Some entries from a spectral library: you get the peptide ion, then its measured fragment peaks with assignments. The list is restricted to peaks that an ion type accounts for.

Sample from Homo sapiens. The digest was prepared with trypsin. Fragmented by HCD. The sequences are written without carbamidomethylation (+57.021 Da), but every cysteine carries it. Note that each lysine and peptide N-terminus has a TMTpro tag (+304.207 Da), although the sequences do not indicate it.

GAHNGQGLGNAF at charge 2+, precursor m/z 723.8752
110.071/14 [immonium H]
120.081/4 [immonium F]
143.118/4 [internal GL-CO]
158.092/5 [internal GQ-CO]
166.086/6 [y1]
171.112/3 [internal GL]
172.072/9 [internal NG]
186.087/7 [internal GQ]
237.123/6 [y2]
243.109/7 [internal GQG]
285.155/3 [internal LGN]
357.152/4 [internal NGQG]
362.236/7 [b1]
405.279/7 [a2]
426.227/5 [b6-H2O^2]
426.718/13 [b6-NH3^2]
433.274/24 [b2]
435.231/47 [b6^2]
454.737/10 [b7-H2O^2]
455.229/37 [b7-NH3^2]
463.742/100 [b7^2]
511.773/5 [b8-NH3^2]
520.284/13 [b8^2]
539.790/4 [b9-H2O^2]
540.282/7 [b9-NH3^2]
542.337/15 [a3]
548.795/19 [b9^2]
570.333/33 [b3]
597.306/7 [b10-NH3^2]
605.815/17 [b10^2]
632.820/4 [b11-NH3^2]
641.336/5 [b11^2]
656.379/5 [a4]
684.376/18 [b4]
741.397/14 [b5]
841.458/5 [a6]
869.454/11 [b6]
926.475/6 [b7]
Chance of being right: 99%

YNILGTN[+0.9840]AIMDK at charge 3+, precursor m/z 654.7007
136.076/13 [immonium Y]
141.066/10 [internal GT-H2O]
159.076/21 [internal GT]
171.112/7 [internal LG]
305.216/22 [whole tag]
451.321/95 [y1]
468.279/16 [b1]
554.326/5 [a2]
566.348/50 [y2]
582.322/76 [b2]
667.411/22 [a3]
695.406/100 [b3]
697.388/68 [y3]
808.490/38 [b4]
810.473/26 [y4]
865.516/13 [b5]
1081.581/6 [b7]
1152.629/10 [b8]
Chance of being right: 98%

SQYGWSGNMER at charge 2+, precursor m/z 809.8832
112.087/9 [immonium R-NH3]
158.092/13 [y1-NH3]
159.091/24 [immonium W]
175.119/100 [y1]
259.104/8 [internal SGN]
287.135/8 [y2-NH3]
304.161/8 [y2]
305.214/20 [whole tag]
364.253/10 [a1]
392.247/29 [b1]
418.173/10 [y3-NH3]
435.201/17 [y3]
492.307/9 [a2]
520.306/35 [b2]
532.216/23 [y4-NH3]
606.265/27 [y5]
655.371/10 [a3]
676.269/9 [y6-NH3]
683.370/28 [b3]
693.297/23 [y6]
740.390/43 [b4]
801.373/11 [p-NH3^2]
879.373/7 [y7]
898.470/20 [a5]
919.372/9 [y8-NH3]
926.474/16 [b5]
936.396/40 [y8]
1013.499/9 [b6]
1070.520/10 [b7]
1099.459/31 [y9]
1184.561/12 [b8]
1210.492/10 [y10-NH3]
1227.518/20 [y10]
Chance of being right: 99%

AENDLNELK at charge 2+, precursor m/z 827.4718
244.092/4 [internal EN]
305.216/32 [whole tag]
348.258/16 [a1]
376.254/42 [b1]
451.322/66 [y1]
477.300/5 [a2]
505.295/29 [b2]
564.406/41 [y2]
619.338/18 [b3]
675.435/7 [y3-H2O]
693.448/25 [y3]
734.365/100 [b4]
790.464/5 [y4-NH3]
807.491/32 [y4]
818.465/10 [p-H2O^2]
818.960/18 [p-NH3^2]
847.449/31 [b5]
920.575/34 [y5]
933.495/6 [a6]
961.492/38 [b6]
1035.601/11 [y6]
1062.541/11 [a7]
1073.508/6 [b7-NH3]
1090.534/57 [b7]
1149.644/13 [y7]
1186.593/4 [b8-NH3]
1203.616/31 [b8]
1278.688/11 [y8]
Chance of being right: 99%

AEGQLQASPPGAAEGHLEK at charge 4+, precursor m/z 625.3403
110.071/13 [immonium H]
155.081/4 [internal PG]
157.097/10 [internal SP-CO]
185.092/6 [internal SP]
186.087/9 [internal GQ]
200.103/4 [internal QA]
226.118/4 [internal PGA]
242.149/12 [internal QL]
287.134/3 [internal QAS]
297.155/4 [internal PGAA]
305.215/7 [whole tag]
376.252/18 [b1]
394.209/3 [internal PPGAA]
415.757/4 [y4^2]
426.198/3 [internal PGAAE]
438.244/5 [y10^3]
451.321/19 [y1]
470.594/8 [y11^3]
505.294/29 [b2]
523.248/4 [internal PPGAAE]
544.306/5 [y7^2]
562.313/18 [b3]
580.363/22 [y2]
608.335/9 [y9^2]
656.861/29 [y10^2]
662.378/15 [a4]
690.373/100 [b4]
693.446/20 [y3]
705.387/47 [y11^2]
705.889/48 [y11^2 M+1]
748.907/5 [y12^2]
749.403/7 [y12^2 M+1]
775.463/4 [a5]
803.457/24 [b5]
830.500/6 [y4]
887.525/10 [y5]
931.515/5 [b6]
1016.568/5 [y6]
1072.561/3 [b8-NH3]
1089.576/19 [b8]
1312.719/7 [y10]
Chance of being right: 99%